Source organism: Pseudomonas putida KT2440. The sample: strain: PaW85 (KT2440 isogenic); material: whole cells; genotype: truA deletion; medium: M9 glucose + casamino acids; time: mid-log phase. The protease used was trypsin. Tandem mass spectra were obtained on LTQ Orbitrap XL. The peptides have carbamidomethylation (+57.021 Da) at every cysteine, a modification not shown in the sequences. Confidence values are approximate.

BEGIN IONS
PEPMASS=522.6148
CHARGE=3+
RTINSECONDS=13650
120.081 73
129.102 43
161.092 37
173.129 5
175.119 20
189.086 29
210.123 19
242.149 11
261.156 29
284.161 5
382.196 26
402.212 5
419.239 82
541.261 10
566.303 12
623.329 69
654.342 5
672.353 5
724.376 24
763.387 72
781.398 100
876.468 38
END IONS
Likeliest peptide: TSLEGALLGTGFPFR
Reliability: 99%
Chemical formula: C72H112N18O21
Precursor error: -1.5 ppm
Intensity explained: 89%
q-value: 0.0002
Protein match: Inositol-1-monophosphatase (suhB, Q88PL2)
Position in protein: 149-163
Protein's organism: Pseudomonas putida
Observed mass: 1564.823 Da
Order not fixed by the main ion series: T1-S2, L3-L7, P13-F14
Explained peaks:
y1	175.119
y3	419.239
y3(2+)	210.123
y4	566.303
y5	623.329
y6	724.376
y7	781.398
b2	189.086
b7	672.353
y3-17	402.212
y7-18	763.387
y7-18(2+)	382.196
y8-18	876.468
b3-18	284.161
b6-18	541.261
b7-18	654.342
a2	161.092
internal-GAL	242.149
Imm-F	120.081